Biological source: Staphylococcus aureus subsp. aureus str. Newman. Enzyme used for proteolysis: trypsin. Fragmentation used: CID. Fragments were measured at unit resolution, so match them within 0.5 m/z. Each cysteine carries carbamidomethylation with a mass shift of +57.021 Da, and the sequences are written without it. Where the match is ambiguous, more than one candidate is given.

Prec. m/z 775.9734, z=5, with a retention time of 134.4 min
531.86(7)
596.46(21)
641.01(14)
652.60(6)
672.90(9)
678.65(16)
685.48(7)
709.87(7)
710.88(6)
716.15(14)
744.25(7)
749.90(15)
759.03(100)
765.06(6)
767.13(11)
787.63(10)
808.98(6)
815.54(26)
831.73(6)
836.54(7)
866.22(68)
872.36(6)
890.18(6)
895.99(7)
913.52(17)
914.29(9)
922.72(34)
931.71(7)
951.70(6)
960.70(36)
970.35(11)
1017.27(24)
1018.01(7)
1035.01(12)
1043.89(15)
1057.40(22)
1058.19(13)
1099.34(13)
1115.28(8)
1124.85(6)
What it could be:
1. TEHNHDSQLEINNEEELLTLFDEEGNEVLYR[Label:13C(6)15N(4)]K[Label:13C(6)15N(2)] (prob. 90%)
Modifications: a heavy SILAC label on R31 and a heavy SILAC label on K32
Monoisotopic mass: 3874.8252 Da
Mass error: +1.4 ppm
Bonds covered: 11 of 31
From protein: UPF0473 protein NWMN_1516 (NWMN_1516, A6QHF6)
Location: 2-33
Organism: Staphylococcus aureus
Order taken from the database: T1-L9, I11-N12, D22-K32
Peak labels: y12^2+ at 759.03, y14^2+ at 866.22, b16^2+ at 960.70, y15^2+ at 922.72, y13^2+ at 815.54, b17^2+ at 1017.27, b10^2+ at 596.46, y17^2+ at 1043.89, b18^3+ or b6-18 at 716.15, b13^2+ at 767.13, b20^3+ at 787.63, b19-18^2+ at 1115.28, b9^2+ at 531.86, y11^2+ at 685.48, b12^2+ at 709.87